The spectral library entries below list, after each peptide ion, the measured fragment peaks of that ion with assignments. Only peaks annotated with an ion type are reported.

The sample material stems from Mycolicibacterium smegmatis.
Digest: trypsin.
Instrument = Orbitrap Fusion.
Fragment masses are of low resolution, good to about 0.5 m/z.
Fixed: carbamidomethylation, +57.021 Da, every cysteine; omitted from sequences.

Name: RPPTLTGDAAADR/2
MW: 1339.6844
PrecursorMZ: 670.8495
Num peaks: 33
129.15 19 a1
157.06 47 y1-H2O
175.19 100 y1
237.17 7 b2-NH3
273.15 15 y2-NH3
344.15 13 y3-NH3
361.29 9 y3
432.28 10 y4
455.23 16 b9^2
503.34 84 y5
504.26 8 y5 13C
592.92 54 y12^2
661.86 51 prec-H2O^2
723.45 5 b7
820.46 6 b8-H2O
821.40 12 b8-NH3
838.51 75 b8
839.57 14 b8 13C
889.45 5 y9
909.57 11 b9
910.56 7 b9 13C
963.47 4 b10-NH3
980.54 11 b10
990.48 6 y10
1023.63 7 a11
1051.57 9 b11
1087.60 17 y11
1088.60 6 y11 13C
1149.56 11 b12-NH3
1166.66 48 b12
1167.73 25 b12 13C
1184.68 54 y12
1185.73 17 y12 13C
Probability: 99%

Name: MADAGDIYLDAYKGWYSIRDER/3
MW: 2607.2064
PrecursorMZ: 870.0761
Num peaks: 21
136.08 20 Imm-Y
157.12 9 y1-H2O
159.10 17 Imm-W
175.13 68 y1
185.17 14 b2-H2O
203.14 26 b2
286.15 11 y2-H2O
304.22 100 y2
318.10 43 b3
389.19 9 b4
557.39 7 y4-H2O
561.18 12 b6
591.53 8 y9^2 or y14^3
772.60 69 y12^2
830.11 37 y13^2
886.76 38 y14^2
968.25 96 y15^2
1024.80 49 y16^2
1081.93 11 y17^2
1110.90 48 y18^2
1203.90 33 y20^2
Probability: 99%

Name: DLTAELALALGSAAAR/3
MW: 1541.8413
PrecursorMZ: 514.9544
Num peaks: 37
157.13 11 y1-H2O
175.15 15 y1
201.17 80 a2
229.15 21 b2
246.19 3 y2
302.17 10 a3
312.17 7 b3-H2O
317.23 12 y3
330.21 5 b3
383.18 7 b4-H2O
388.24 12 y4
401.32 3 b4
415.23 5 y9^2
475.24 19 y5
476.21 5 y5 13C
530.30 6 b5
532.33 100 y6
533.31 29 y6 13C
627.38 3 y7-H2O
643.40 5 b6
645.39 35 y7
646.41 14 y7 13C
696.40 10 b7-H2O
697.30 4 b7-H2O 13C
714.34 14 b7
715.30 6 b7 13C
716.43 26 y8
717.42 12 y8 13C
809.49 4 b8-H2O
827.42 5 b8
829.56 11 y9
830.55 5 y9 13C
880.48 3 b9-H2O
881.40 1 b9-H2O 13C
900.54 7 y10
901.60 5 y10 13C
1013.72 3 y11
Probability: 99%